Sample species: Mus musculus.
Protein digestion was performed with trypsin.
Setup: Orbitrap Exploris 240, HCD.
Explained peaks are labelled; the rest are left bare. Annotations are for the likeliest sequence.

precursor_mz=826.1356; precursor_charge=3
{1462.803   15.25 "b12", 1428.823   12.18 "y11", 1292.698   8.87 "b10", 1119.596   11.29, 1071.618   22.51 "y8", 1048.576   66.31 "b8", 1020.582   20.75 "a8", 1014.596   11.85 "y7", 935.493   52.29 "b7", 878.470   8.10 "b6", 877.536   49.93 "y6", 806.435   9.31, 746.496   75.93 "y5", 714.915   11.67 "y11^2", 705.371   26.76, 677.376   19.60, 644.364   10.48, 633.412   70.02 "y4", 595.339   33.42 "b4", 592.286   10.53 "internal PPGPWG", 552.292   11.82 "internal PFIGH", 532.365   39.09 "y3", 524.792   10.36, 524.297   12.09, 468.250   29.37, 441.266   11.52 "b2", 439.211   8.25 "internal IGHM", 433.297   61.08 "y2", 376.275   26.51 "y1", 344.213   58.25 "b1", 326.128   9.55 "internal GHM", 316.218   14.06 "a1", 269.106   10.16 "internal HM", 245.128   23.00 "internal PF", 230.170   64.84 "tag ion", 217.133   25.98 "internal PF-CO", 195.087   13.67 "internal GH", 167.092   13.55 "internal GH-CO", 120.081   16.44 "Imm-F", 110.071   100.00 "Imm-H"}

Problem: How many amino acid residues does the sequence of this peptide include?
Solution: Length: 19 residues.

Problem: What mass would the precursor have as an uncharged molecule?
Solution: It comes to 2475.385 Da, via (m/z − 1.00728) × 3.

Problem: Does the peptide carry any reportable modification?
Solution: Yes. Reportable: a TMT 6/10/11-plex tag on the N-terminus and a TMT 6/10/11-plex tag on K19.

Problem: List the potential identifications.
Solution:
* (tmt)-NPPGPWGLPFIGHMLTVGK(tmt)	99%

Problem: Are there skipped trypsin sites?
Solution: None were missed.

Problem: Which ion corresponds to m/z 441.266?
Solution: m/z 441.266 is assigned as b2, that is, the first 2 residues (NP), charge 1+.

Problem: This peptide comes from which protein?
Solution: Cytochrome P450 1A2 (Cyp1a2, P00186), residues 40 to 58.

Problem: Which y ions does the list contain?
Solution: y1, y2, y3, y4, y5, y6, y7, y8 and y11.